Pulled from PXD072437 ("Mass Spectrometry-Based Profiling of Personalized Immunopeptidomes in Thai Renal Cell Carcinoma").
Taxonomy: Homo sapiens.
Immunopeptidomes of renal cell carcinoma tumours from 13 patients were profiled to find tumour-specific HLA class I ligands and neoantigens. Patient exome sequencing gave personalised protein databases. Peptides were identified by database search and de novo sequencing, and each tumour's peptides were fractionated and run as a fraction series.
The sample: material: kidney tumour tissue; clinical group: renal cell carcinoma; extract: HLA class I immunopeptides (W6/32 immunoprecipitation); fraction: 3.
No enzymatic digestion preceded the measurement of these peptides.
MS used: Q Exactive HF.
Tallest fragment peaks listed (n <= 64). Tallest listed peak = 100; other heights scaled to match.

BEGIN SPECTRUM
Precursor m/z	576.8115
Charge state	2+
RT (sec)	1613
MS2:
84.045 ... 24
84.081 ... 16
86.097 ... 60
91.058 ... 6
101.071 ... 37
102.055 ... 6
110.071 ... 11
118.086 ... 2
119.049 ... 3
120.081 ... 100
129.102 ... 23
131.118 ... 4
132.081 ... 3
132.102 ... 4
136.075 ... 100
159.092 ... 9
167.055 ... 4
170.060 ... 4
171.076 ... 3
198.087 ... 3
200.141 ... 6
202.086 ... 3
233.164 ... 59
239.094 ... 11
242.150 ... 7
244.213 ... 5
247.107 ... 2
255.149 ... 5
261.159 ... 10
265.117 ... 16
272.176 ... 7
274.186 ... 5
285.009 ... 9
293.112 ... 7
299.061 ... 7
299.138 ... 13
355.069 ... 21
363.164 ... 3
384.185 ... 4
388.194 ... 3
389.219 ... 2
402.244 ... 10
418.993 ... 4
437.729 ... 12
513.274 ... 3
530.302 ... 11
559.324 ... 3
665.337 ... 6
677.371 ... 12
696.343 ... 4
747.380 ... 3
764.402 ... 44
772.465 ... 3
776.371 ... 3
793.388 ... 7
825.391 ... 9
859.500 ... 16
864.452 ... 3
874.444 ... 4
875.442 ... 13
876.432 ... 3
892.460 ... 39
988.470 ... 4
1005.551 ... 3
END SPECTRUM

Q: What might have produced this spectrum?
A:
  FLQSFQQRV (almost certain, 99%)

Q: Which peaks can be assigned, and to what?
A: 84.045: immonium Q-NH3; 86.097: immonium L/I; 101.071: immonium Q; 118.086: y1; 120.081: immonium F; 233.164: a2; 242.150: int LQ; 261.159: b2; 274.186: y2; 363.164: int QSF; 389.219: b3; 402.244: y3; 437.729: y7-H2O²⁺; 513.274: y4-NH3; 530.302: y4; 677.371: y5; 747.380: y6-NH3; 764.402: y6; 874.444: y7-H2O; 875.442: y7-NH3; 892.460: y7; 1005.551: y8

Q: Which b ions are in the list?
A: b2 and b3.

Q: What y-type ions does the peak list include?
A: y1, y2, y3, y4, y5, y6, y7 and y8.

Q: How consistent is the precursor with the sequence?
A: The calculated m/z equals 576.8116; accordingly, the error equals -0.3 ppm.

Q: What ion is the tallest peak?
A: The identity of the m/z 120.081 peak is immonium F: the immonium ion of phenylalanine.